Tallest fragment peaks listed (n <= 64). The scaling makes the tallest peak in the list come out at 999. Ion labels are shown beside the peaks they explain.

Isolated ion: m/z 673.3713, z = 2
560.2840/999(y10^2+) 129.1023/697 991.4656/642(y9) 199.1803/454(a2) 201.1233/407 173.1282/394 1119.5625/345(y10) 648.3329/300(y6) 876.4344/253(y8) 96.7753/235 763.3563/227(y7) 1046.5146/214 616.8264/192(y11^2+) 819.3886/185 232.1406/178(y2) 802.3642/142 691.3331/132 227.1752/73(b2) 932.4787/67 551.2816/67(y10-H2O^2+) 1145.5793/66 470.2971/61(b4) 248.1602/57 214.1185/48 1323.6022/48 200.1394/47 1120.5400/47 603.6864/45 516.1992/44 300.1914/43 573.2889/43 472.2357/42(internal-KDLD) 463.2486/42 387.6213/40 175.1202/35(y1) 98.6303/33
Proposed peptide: IIKDLDTSVEGR (prob. 99%)
PTMs: none; Intensity explained: 56%; Protein's organism: Bacillus subtilis; Measured neutral mass: 1344.728 Da; Residues whose order the peaks leave open: T7-E10
Probable co-eluting peptide: SLVNLQNNSQTK, charge 2, m/z 673.36; its peaks: b2 201.1233, y2 248.1602, b3 300.1914, y4 463.2486, y6 691.3331, y7 819.3886, y8 932.4787, y9 1046.5146

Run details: Species in the dataset: Escherichia coli and Bacillus subtilis subsp. subtilis 6051-HGW. Cell pellets lysed in SDS/DTT buffer at 95 °C, FASP tryptic digestion; 400-800 ng peptides on C18 precolumn and 50 cm PepMap C18 column, 140 min gradient, Q Exactive Plus, MS1 resolution 70,000, data-dependent MS/MS. The sample: strain: ATCC 6051; material: cells; medium: Bacillus minimal medium with glucose; treatment: glucose-2-13C labeling; dose: 0% 13C2 glucose (natural abundance). Digestion: trypsin. These are HCD spectra acquired on Q Exactive Plus.